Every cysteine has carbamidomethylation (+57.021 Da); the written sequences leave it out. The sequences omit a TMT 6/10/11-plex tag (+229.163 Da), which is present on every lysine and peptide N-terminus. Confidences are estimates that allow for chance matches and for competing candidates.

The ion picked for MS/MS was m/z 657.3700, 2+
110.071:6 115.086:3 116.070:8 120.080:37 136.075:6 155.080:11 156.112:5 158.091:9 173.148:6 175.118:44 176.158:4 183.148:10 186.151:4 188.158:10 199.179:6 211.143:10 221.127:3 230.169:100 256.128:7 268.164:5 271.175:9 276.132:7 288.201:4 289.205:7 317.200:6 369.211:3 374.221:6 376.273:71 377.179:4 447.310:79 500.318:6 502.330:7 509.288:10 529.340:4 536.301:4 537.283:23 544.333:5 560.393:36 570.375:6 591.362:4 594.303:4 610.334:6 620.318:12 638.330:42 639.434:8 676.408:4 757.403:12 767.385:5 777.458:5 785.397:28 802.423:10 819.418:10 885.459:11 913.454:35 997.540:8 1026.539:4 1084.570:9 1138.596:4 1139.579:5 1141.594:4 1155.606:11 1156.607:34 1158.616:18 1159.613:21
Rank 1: SGYTFQLLR
Confidence: confident
Close rivals: none
Modified residues: only the fixed ones | Elemental formula: C58[13C]4H97N14[15N]O16 | Theoretical neutral mass: 1312.7342 Da | Mass error: -6.7 ppm | Bond coverage: 8 of 8 | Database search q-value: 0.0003 | Precursor neutral mass: 1312.725 Da
Labelled peaks: [(175.118, "y_1"), (288.201, "y_2"), (529.340, "y_4"), (676.408, "y_5"), (777.458, "y_6"), (997.540, "y_8"), (317.200, "b_1"), (374.221, "b_2"), (537.283, "b_3"), (638.330, "b_4"), (785.397, "b_5"), (913.454, "b_6"), (1026.539, "b_7"), (158.091, "y_1-NH3"), (271.175, "y_2-NH3"), (620.318, "b_4-H2O"), (767.385, "b_5-H2O"), (289.205, "a_1"), (509.288, "a_3"), (610.334, "a_4"), (757.403, "a_5"), (885.459, "a_6"), (377.179, "int. TFQ"), (120.080, "imm(F)"), (136.075, "imm(Y)"), (230.169, "cleaved tag")]

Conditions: They suggest casein labelled with tandem mass tags (TMT) and measured in four runs, possibly as a method or standard test. The proteins underwent trypsin digestion. MS2 fragmentation method: HCD.